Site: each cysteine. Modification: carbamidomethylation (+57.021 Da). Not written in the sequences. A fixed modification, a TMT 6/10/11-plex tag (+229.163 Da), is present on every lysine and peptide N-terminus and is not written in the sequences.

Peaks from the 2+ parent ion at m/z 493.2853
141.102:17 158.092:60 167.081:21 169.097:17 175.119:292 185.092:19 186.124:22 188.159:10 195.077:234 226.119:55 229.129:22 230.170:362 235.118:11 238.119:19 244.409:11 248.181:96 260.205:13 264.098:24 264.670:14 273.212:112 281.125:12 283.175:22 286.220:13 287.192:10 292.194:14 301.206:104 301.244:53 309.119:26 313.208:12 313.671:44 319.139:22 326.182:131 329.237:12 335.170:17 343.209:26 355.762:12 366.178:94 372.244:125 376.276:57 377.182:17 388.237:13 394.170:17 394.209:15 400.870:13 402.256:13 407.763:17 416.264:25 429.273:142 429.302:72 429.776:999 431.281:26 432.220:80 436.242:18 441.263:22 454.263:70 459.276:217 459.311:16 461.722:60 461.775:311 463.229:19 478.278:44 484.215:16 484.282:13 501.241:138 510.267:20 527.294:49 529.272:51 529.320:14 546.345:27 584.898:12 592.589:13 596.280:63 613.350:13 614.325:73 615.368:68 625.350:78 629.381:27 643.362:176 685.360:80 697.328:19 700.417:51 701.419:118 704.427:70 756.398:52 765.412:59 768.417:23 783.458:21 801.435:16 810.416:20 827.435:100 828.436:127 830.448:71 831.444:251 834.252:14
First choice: AASPSPAR
Certainty: 90%
PTMs: only the fixed ones | Cleavages seen: 5 of 7 | Source protein: Calmodulin-regulated spectrin-associated protein 3 (CAMSAP3, Q9P1Y5) | Protein positions: 754-761 | Order not fixed by the main ion series: P4-S5, P6-A7
Peak identities: y1-NH3 158.09, y1 175.12, y2-NH3 229.13, whole tag 230.17, a1 273.21, b1 301.21, y3-NH3 326.18, y3 343.21, b2 372.24, a3 431.28, b3-H2O 441.26, b3 459.28, parent-H2O++ 484.28, y5-NH3 510.27, y5 527.29, y6 614.33, a5 615.37, b5-H2O 625.35, b5 643.36, y7 685.36

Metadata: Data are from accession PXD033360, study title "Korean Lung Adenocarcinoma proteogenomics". In terms of species, the sample is from Homo sapiens. Recorded for this sample: material: lung tissue; clinical group: never-smoker lung adenocarcinoma without EGFR or ALK alteration; extract: tryptic peptides, high-pH reversed-phase fraction, global proteome; fraction: 2. Proteins were digested with trypsin. Data were collected with HCD fragmentation on Q Exactive.